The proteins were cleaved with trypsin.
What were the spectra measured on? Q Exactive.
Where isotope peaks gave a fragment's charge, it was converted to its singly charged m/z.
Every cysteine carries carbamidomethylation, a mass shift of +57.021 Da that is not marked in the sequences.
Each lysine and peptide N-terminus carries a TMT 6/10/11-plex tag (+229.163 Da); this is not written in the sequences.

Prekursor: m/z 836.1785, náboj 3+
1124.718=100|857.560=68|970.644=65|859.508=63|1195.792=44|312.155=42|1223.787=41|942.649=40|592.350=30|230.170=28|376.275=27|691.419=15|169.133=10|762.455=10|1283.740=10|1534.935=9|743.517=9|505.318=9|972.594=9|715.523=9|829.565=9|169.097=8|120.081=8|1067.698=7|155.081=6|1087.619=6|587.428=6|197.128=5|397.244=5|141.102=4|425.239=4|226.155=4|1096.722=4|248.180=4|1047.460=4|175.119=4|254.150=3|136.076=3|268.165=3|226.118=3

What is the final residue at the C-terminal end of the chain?
Lysine (K)

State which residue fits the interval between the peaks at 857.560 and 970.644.
For a gap of 113.084, the match is leucine or isoleucine (L/I), with residue mass 113.084.

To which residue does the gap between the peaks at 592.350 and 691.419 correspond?
The residue mass of valine (V) is 99.068, which matches the gap of 99.069.

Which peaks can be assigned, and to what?
141.102 -> internal-PA-CO, 155.081 -> internal-PG, 169.097 -> internal-PA, 169.133 -> internal-VP-CO, 197.128 -> internal-VP, 230.170 -> tag ion, 254.150 -> internal-PGV, 268.165 -> internal-LPG, 312.155 -> internal-PVD, 376.275 -> y1, 425.239 -> internal-PVDL, 505.318 -> y2, 587.428 -> b1, 592.350 -> y3, 691.419 -> y4, 715.523 -> a3, 743.517 -> b3, 762.455 -> y5, 829.565 -> a4, 857.560 -> b4, 859.508 -> y6, 942.649 -> a5, 970.644 -> b5, 972.594 -> y7, 1067.698 -> b6, 1087.619 -> y8, 1096.722 -> a7, 1124.718 -> b7, 1195.792 -> a8, 1223.787 -> b8, 1283.740 -> y10, 1534.935 -> b11

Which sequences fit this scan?
KGVNLPGVPVDLPAVSEK
Certainty: 99%